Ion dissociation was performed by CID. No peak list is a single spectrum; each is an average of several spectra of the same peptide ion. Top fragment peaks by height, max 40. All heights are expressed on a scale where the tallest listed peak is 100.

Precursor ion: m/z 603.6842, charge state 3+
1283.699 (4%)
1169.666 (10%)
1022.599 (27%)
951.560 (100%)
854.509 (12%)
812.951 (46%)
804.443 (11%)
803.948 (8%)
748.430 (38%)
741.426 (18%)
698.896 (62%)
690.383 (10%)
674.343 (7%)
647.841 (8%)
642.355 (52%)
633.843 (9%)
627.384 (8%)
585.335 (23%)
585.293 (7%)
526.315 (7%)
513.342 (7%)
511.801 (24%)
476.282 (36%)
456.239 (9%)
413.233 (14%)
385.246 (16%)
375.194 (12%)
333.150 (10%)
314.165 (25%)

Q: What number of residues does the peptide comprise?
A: Number of residues: 16.

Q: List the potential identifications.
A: ALEVLNFAPLNNKPIR
Match probability: 0.99

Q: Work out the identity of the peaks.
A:
385.246: y3
513.342: y4
627.384: y5
741.426: y6
854.509: y7
951.560: y8
476.282: y8 2+
1022.599: y9
511.801: y9 2+
1169.666: y10
585.335: y10 2+
1283.699: y11
642.355: y11 2+
698.896: y12 2+
748.430: y13 2+
812.951: y14 2+
314.165: b3
413.233: b4
526.315: b5
633.843: y11-NH3 2+
690.383: y12-NH3 2+
803.948: y14-H2O 2+
804.443: y14-NH3 2+
333.150: NFA internal
375.194: LNF internal
456.239: EVLN internal

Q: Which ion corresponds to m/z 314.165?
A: It is b3 at m/z 314.165: the first 3 residues (ALE), charge 1+.

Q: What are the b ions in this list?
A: b3, b4 and b5.